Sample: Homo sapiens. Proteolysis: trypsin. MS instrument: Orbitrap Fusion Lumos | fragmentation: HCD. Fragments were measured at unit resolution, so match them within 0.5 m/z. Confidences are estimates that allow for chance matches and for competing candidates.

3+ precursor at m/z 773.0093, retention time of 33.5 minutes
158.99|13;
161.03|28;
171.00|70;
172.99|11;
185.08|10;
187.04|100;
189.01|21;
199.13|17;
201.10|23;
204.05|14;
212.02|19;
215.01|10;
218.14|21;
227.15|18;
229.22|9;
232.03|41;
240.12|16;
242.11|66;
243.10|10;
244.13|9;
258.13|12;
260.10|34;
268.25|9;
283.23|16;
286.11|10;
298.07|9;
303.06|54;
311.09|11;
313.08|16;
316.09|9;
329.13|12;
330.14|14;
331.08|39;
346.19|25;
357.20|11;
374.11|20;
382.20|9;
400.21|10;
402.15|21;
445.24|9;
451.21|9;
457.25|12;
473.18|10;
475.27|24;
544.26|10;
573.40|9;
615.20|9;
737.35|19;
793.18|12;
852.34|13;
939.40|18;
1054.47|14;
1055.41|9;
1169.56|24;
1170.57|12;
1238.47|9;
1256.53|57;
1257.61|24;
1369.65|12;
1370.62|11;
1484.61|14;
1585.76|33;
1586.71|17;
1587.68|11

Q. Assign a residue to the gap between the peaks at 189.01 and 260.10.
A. A gap of 71.09 fits alanine (A), residue mass 71.04.

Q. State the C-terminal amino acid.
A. Residue: lysine (K).

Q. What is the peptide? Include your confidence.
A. TSAAAC(cam)AVTDLSDDSDFDEKAK (confidence 99%)

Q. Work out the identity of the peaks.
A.
171.00	b2-18
242.11	b3-18
1256.53	y11
232.03	a3
331.08	b4
260.10	b3
1585.76	y14
161.03	a2
346.19	y3
1169.56	y10
475.27	y4
1257.61	y11 13C
201.10	y2-17
189.01	b2
402.15	b5
218.14	y2
737.35	y6
939.40	y8
1586.71	y14 13C
313.08	b4-18
1484.61	y13
1054.47	y9
852.34	y7
1170.57	y10 13C
457.25	y4-18 or y12(3+)
1369.65	y12
793.18	y14(2+)
1370.62	y12 13C
544.26	b6-18
1238.47	y11-18
1055.41	y9 13C
615.20	b7-18

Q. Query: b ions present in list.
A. b2, b3, b4 and b5.

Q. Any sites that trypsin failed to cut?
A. 1 altogether: after K20.

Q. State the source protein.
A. Something about silencing protein 10 (UTP3, Q9NQZ2), residues 354 to 375.